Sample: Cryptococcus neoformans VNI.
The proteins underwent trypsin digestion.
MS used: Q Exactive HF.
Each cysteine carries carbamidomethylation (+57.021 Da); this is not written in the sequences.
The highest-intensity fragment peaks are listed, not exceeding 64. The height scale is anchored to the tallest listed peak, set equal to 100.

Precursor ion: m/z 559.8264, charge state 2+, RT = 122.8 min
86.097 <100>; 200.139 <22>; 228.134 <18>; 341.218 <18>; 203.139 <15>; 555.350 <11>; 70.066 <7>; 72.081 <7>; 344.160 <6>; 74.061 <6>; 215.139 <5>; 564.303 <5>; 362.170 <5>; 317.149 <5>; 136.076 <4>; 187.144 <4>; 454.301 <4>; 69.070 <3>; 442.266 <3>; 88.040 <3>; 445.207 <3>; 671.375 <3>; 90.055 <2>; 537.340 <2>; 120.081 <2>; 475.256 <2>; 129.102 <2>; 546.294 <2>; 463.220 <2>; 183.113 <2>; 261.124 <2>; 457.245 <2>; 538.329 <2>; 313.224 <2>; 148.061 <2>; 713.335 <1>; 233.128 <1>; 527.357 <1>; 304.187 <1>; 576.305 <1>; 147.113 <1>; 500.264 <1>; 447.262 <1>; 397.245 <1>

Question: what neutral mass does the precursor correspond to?
1117.638 Da, obtained as 2 × (m/z − 1.00728).

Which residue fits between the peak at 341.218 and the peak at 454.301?
The interval measures 113.083 and matches leucine or isoleucine (L/I), residue mass 113.084.

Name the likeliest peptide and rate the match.
NLILTPYTIA
Confidence: secure, 99%

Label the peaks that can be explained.
ion	m/z
immonium P	70.066
immonium T	74.061
immonium L/I	86.097
y1	90.055
immonium Y	136.076
int. LT-CO	187.144
a2	200.139
y2	203.139
int. LT	215.139
b2	228.134
int. PY-CO	233.128
int. PY	261.124
y3	304.187
a3	313.224
b3	341.218
int. TPY-H2O	344.160
int. TPY	362.170
b4	454.301
int. TPYT	463.220
int. LTPY	475.256
a5	527.357
b5-H2O	537.340
b5-NH3	538.329
y5-H2O	546.294
b5	555.350
y5	564.303

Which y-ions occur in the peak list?
y1, y2, y3 and y5.

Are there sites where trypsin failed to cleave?
It has none.

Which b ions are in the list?
b2, b3, b4 and b5.

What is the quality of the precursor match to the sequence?
From the calculated m/z, 559.8264, an error of -0.1 ppm follows.